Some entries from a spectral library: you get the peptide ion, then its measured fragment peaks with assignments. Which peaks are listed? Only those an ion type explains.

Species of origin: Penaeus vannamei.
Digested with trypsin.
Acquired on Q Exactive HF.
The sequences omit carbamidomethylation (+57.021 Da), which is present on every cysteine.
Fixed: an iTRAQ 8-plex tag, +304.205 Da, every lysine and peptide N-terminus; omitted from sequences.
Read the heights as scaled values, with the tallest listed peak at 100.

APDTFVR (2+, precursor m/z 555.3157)
112.087 / 8.51 = imm. R-NH3
158.093 / 6.47 = y1-NH3
175.119 / 75.25 = y1
257.160 / 9.18 = y2-NH3
348.254 / 9.35 = a1
376.248 / 100.00 = b1
522.303 / 82.98 = y4
588.329 / 18.72 = b3
620.303 / 8.53 = y5-NH3
637.329 / 10.67 = y5
689.372 / 11.04 = b4
717.362 / 7.11 = y6-NH3
734.385 / 76.90 = y6
836.438 / 9.97 = b5
935.510 / 6.04 = b6
Confidence: secure, 99%

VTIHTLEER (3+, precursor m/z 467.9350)
110.071 / 100.00 = imm. H
175.119 / 25.59 = y1
304.162 / 23.62 = y2
383.696 / 21.63 = y6-H2O 2+
392.701 / 11.10 = y6 2+
487.316 / 27.72 = b2-H2O
505.326 / 31.85 = b2
546.290 / 15.99 = y4
600.399 / 9.28 = b3-H2O
618.411 / 16.29 = b3
647.335 / 46.63 = y5
784.393 / 18.99 = y6
Confidence: secure, 99%

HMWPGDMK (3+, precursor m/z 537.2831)
104.053 / 28.00 = imm. M
110.071 / 21.56 = imm. H
127.086 / 4.18 = int PG-CO
155.081 / 9.38 = int PG
159.091 / 94.24 = imm. W
221.636 / 58.06 = b1 2+
270.108 / 28.27 = int PGD
287.157 / 18.76 = b2 2+
305.207 / 16.59 = tag ion
380.196 / 12.66 = b3 2+
414.271 / 20.72 = a1
426.230 / 30.69 = y5 2+
428.720 / 5.11 = b4 2+
442.266 / 100.00 = b1
451.313 / 37.89 = y1
545.311 / 19.31 = a2
573.306 / 56.10 = b2
582.353 / 25.66 = y2
697.381 / 13.02 = y3
731.387 / 11.04 = a3
754.401 / 25.12 = y4
759.384 / 8.39 = b3
851.454 / 36.99 = y5
Confidence: secure, 99%